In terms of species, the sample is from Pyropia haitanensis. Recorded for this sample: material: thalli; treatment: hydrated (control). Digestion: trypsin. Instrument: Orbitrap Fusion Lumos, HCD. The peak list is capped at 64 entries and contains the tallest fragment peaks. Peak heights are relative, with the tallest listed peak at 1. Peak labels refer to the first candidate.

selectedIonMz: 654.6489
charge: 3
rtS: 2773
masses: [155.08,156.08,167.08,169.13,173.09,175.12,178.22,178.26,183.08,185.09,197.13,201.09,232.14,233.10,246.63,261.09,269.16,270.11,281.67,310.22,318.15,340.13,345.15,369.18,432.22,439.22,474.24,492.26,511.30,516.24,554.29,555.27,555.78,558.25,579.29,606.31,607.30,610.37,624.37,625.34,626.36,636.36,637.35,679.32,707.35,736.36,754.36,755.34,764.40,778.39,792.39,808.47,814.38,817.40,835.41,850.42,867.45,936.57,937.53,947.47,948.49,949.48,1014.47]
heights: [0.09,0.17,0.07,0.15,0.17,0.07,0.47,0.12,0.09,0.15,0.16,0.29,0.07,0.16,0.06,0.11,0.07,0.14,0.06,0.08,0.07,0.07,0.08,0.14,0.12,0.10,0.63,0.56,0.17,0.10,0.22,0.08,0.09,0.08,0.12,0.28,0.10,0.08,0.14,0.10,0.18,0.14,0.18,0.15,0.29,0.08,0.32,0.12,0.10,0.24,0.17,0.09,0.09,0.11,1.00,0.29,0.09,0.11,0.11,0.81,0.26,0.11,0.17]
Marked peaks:
y1: 175.12
y2: 232.14
y4: 492.26
y4++: 246.63
y5: 606.31
y6: 707.35
y7: 778.39
y8: 835.41
y9: 948.49
b2: 261.09
b7: 814.38
b9: 1014.47
y8-H2O: 817.40
b3-H2O: 340.13
a2: 233.10
internal-PVL: 310.22
internal-PVLED: 554.29
Rank 1: EMPVLEDAEIGATNPYGR
How sure: 99%
Next best: n/a
Chemical formula: C84H132N22O30S; Precursor error: +2.5 ppm; Intensity explained: 34%; Measured neutral mass: 1960.925 Da; Residues whose order the peaks leave open: E1-M2, P3-D7, A8-E9, P15-Y16